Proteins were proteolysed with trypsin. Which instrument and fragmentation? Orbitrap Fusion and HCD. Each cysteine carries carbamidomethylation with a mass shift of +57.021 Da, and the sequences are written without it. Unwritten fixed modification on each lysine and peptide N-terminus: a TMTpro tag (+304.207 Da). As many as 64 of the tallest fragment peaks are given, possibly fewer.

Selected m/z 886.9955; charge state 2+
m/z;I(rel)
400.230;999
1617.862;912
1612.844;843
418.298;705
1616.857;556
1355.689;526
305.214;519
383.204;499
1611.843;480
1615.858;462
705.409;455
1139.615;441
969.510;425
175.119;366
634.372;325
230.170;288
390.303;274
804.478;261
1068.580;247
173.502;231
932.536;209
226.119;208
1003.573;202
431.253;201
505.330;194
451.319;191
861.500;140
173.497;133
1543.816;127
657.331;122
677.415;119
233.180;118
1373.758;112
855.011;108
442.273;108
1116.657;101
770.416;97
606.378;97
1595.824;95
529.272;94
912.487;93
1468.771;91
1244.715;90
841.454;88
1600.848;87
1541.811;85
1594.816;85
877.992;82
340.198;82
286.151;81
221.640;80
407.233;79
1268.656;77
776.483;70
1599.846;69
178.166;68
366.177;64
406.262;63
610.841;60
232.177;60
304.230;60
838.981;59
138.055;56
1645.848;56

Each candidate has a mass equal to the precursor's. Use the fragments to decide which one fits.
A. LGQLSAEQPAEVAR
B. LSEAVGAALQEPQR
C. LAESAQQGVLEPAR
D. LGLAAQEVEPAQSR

B, namely LSEAVGAALQEPQR. The b and y ion matches total 6 for A, 23 for B, 5 for C and 3 for D.

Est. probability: 0.99
Fragment matches:
400.230: y3
418.298: b1
1355.689: y13
305.214: intact tag
383.204: y3-NH3
705.409: b4
1139.615: y11
969.510: y9
175.119: y1
634.372: b3
390.303: a1
804.478: b5
1068.580: y10
932.536: b7
226.119: int. PQ
1003.573: b8
505.330: b2
861.500: b6
657.331: y5
677.415: a4
1373.758: b11
1116.657: b9
770.416: y6
606.378: a3
529.272: y4
912.487: y8
1244.715: b10
841.454: y7
877.992: prec-H2O++
286.151: y2-NH3
1268.656: y12
776.483: a5